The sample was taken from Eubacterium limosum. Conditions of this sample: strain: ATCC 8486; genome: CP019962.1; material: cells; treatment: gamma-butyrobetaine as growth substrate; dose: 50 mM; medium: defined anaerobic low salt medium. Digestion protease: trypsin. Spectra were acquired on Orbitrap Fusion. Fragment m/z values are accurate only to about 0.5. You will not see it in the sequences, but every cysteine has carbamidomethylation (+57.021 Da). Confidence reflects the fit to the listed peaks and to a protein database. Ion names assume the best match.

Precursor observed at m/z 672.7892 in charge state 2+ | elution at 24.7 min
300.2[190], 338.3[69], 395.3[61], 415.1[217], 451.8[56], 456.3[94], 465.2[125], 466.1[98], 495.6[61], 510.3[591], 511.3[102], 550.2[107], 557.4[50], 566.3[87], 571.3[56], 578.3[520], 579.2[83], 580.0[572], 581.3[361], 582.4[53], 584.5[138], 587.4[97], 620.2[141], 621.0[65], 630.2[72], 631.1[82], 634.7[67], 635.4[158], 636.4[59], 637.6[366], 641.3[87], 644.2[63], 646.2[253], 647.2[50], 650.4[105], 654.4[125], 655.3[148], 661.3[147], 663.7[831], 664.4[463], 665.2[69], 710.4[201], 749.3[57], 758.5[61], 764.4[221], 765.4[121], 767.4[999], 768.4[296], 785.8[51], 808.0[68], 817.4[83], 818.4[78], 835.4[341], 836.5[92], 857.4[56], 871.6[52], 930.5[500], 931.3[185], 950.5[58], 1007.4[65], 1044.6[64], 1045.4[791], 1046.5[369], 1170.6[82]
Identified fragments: 300.2 (b3) | 338.3 (y2) | 395.3 (y3) | 415.1 (b4) | 510.3 (y4) | 511.3 (y4 M+1) | 550.2 (a5) | 578.3 (b5) | 579.2 (b5 M+1) | 580.0 (y10++) | 581.3 (y5) | 582.4 (y5 M+1) | 635.4 (b6) | 636.4 (b6 M+1) | 663.7 (precursor-H2O++) | 710.4 (y6) | 749.3 (y7-H2O) | 764.4 (b7) | 765.4 (b7 M+1) | 767.4 (y7) | 768.4 (y7 M+1) | 817.4 (b8-H2O) | 835.4 (b8) | 836.5 (b8 M+1) | 930.5 (y8) | 931.3 (y8 M+1) | 950.5 (b9) | 1007.4 (b10) | 1045.4 (y9) | 1046.5 (y9 M+1) | 1170.6 (b11)
Putative peptide: DAIDYGEAN[Deamidated]GYR
Assignment confidence: 98%
Other possibilities: n/a
Chemical formula: C57H81N15O23
Calculated monoisotopic mass: 1343.5630 Da
Matched intensity: 70%
Bonds covered: 10 of 11
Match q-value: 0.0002